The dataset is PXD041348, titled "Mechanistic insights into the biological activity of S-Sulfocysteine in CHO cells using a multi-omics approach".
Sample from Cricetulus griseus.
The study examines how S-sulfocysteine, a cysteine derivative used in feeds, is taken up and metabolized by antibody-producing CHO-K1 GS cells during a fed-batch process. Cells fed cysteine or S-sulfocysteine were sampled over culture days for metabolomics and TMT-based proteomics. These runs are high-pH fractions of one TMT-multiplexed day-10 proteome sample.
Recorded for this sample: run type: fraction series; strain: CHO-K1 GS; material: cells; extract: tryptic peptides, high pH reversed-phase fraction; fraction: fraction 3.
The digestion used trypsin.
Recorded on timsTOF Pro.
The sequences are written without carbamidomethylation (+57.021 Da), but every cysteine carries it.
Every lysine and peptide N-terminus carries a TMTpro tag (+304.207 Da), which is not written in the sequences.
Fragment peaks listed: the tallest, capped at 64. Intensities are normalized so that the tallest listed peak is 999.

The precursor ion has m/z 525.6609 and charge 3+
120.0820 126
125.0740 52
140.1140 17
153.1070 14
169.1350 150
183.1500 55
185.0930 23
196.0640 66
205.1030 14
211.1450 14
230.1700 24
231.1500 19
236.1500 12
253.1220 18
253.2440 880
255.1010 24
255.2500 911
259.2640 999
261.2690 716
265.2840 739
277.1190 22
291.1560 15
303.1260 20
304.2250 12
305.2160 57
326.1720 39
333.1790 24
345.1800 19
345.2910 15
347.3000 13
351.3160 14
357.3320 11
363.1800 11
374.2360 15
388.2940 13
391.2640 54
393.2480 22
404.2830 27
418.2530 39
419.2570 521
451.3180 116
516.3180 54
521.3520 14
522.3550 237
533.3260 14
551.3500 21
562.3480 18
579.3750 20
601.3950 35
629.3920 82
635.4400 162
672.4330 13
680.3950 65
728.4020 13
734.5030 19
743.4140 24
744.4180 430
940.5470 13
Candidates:
1. NPLDPVLAK, probability 0.99
Mods: only the fixed ones
Neutral mass: 1573.961 Da
Order not fixed by the main ion series: P2-L3
Assignments:
120.0820 126 none
125.0740 52 none
140.1140 17 none
153.1070 14 none
169.1350 150 none
183.1500 55 none
185.0930 23 none
196.0640 66 none
205.1030 14 none
211.1450 14 none
230.1700 24 none
231.1500 19 none
236.1500 12 none
253.1220 18 none
253.2440 880 none
255.1010 24 none
255.2500 911 none
259.2640 999 none
261.2690 716 none
265.2840 739 none
277.1190 22 none
291.1560 15 none
303.1260 20 none
304.2250 12 none
305.2160 57 tag ion
326.1720 39 PLD internal
333.1790 24 none
345.1800 19 none
345.2910 15 none
347.3000 13 none
351.3160 14 none
357.3320 11 none
363.1800 11 none
374.2360 15 none
388.2940 13 none
391.2640 54 a1
393.2480 22 none
404.2830 27 none
418.2530 39 none
419.2570 521 b1
451.3180 116 y1
516.3180 54 none
521.3520 14 none
522.3550 237 y2
533.3260 14 none
551.3500 21 none
562.3480 18 none
579.3750 20 none
601.3950 35 a3
629.3920 82 b3
635.4400 162 y3
672.4330 13 none
680.3950 65 none
728.4020 13 none
734.5030 19 y4
743.4140 24 none
744.4180 430 b4
940.5470 13 b6